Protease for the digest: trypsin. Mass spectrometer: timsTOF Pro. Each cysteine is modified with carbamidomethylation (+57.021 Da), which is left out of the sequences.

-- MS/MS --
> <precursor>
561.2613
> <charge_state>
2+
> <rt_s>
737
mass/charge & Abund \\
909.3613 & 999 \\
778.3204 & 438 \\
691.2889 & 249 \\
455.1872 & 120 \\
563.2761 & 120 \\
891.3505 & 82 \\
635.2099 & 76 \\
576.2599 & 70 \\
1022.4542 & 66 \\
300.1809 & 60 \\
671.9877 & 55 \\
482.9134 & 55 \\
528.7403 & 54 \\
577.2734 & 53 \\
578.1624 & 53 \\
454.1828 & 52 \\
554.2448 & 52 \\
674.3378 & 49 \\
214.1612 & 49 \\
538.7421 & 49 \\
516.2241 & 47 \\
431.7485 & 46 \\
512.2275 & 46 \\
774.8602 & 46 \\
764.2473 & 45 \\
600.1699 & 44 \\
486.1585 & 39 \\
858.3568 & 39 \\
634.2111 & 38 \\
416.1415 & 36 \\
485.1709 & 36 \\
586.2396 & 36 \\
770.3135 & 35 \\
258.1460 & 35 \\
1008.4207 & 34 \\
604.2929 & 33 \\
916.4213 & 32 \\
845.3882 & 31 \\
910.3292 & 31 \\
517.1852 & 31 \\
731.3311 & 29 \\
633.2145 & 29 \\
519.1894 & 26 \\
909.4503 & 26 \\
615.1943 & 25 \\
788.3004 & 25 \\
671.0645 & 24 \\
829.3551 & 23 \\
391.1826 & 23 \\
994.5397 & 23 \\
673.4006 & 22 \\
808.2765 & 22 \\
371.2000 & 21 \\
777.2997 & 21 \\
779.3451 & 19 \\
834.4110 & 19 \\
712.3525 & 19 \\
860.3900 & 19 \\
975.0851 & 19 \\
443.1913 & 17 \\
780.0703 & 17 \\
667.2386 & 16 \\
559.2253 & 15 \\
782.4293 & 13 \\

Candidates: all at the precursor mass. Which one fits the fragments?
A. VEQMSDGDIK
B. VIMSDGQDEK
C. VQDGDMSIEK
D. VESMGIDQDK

It's B: VIMSDGQDEK.

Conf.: firm, 99%
Ion assignments: 909.3613 is y8, 778.3204 is y7, 691.2889 is y6, 455.1872 is y8(2+), 891.3505 is y8-H2O, 576.2599 is y5, 1022.4542 is y9, 416.1415 is internal DGQD, 258.1460 is y2-H2O, 731.3311 is b7, 391.1826 is y3